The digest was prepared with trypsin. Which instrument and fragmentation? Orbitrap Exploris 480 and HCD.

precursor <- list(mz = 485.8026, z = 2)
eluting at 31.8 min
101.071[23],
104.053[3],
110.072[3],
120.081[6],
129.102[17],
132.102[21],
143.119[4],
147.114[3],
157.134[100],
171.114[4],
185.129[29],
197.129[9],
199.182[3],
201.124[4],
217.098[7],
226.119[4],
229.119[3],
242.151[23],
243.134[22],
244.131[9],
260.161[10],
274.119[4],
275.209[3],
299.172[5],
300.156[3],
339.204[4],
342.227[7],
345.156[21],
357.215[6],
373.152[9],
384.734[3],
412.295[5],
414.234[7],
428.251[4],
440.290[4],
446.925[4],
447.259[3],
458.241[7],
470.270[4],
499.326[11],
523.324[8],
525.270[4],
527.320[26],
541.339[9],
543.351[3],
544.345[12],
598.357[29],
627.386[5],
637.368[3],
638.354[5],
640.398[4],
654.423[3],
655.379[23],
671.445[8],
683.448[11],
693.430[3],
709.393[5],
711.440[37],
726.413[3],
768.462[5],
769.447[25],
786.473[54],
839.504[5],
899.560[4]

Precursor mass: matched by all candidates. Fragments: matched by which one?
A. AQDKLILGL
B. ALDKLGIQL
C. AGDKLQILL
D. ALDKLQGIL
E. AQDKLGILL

B: ALDKLGIQL. The b and y ions that match come to 3 for A, 13 for B, 4 for C, 11 for D and 4 for E.

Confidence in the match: near certain
Peak assignments:
a2: 157.134
y7: 786.473
b7: 711.440
b2: 185.129
b6: 598.357
y7-NH3: 769.447
Imm-Q: 101.071
y2-H2O: 242.151
y2-NH3: 243.134
y1: 132.102
a7: 683.448
y2: 260.161
internal DK: 244.131
b5: 541.339
b5-H2O: 523.324
y6: 671.445
internal DKLG: 414.234
internal LDK: 357.215
b8: 839.504
y7-H2O: 768.462
internal GIQ: 299.172
internal KLGI: 412.295
internal LG-CO: 143.119
internal LG: 171.114
y8: 899.560
b4: 428.251
internal LD-CO: 201.124
y5: 543.351
b7-H2O: 693.430
y6-NH3: 654.423
b3: 300.156
y7-H2O 2+: 384.734
internal LD: 229.119